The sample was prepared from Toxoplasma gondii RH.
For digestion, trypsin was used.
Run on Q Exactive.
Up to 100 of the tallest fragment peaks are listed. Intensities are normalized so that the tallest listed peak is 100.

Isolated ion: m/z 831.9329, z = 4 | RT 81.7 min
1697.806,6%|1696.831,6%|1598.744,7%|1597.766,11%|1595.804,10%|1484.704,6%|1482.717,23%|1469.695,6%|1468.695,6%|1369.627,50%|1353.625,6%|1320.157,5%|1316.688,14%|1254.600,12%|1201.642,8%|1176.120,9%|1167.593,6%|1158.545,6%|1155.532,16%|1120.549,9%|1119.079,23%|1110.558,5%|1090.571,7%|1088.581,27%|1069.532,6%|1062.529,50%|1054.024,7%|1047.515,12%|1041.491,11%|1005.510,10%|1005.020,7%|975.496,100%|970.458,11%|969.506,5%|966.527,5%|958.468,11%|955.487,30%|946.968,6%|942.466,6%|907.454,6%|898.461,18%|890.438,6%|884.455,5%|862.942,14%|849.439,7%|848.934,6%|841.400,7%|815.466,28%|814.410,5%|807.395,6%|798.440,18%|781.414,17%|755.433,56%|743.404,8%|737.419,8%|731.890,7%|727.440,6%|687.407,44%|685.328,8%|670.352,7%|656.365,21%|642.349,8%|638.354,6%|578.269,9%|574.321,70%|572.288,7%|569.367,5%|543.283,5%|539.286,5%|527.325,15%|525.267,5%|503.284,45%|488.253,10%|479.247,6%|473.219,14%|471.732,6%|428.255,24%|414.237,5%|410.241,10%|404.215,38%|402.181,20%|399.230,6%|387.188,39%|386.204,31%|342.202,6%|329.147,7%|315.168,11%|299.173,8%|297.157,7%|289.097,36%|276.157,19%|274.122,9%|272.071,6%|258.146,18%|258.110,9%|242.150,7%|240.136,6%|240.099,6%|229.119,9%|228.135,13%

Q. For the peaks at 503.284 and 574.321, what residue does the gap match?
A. A gap of 71.037 fits alanine (A), residue mass 71.037.

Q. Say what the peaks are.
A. 228.135 is int VQ; 229.119 is int VE; 240.099 is int QE-H2O; 242.150 is int QI; 258.110 is int QE; 258.146 is y2-H2O+; 274.122 is int IC(cam); 276.157 is y2+; 289.097 is int C(cam)Q; 297.157 is b3-H2O+; 299.173 is int AVQ; 315.168 is b3+; 329.147 is int NVD; 342.202 is int IVE; 386.204 is y3-H2O+; 387.188 is y3-NH3+; 399.230 is y7-H2O++; 402.181 is int IC(cam)Q; 404.215 is y3+; 410.241 is b4-H2O+; 428.255 is b4+; 473.219 is int C(cam)QIA; 479.247 is y8-H2O++; 488.253 is y8++; 503.284 is y4+; 527.325 is b5+; 574.321 is y5+; 638.354 is b6-H2O+; 656.365 is b6+; 670.352 is b19+++; 687.407 is y6+; 727.440 is a7+; 737.419 is b7-H2O+; 755.433 is b7+; 781.414 is b15++; 798.440 is y7-NH3+; 815.466 is y7+; 862.942 is b16++; 898.461 is b17++; 946.968 is b18-NH3++; 955.487 is b18++; 958.468 is y8-NH3+; 966.527 is b10+; 975.496 is y8+; 1005.020 is b19++; 1054.024 is b20-NH3++; 1062.529 is b20++; 1088.581 is y9+; 1110.558 is b21-NH3++; 1119.079 is b21++; 1316.688 is y11+

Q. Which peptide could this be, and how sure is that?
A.
1. ADKIVEVPGGPNRNNYANVDLIC(cam)QIAVQEK (prob. 99%)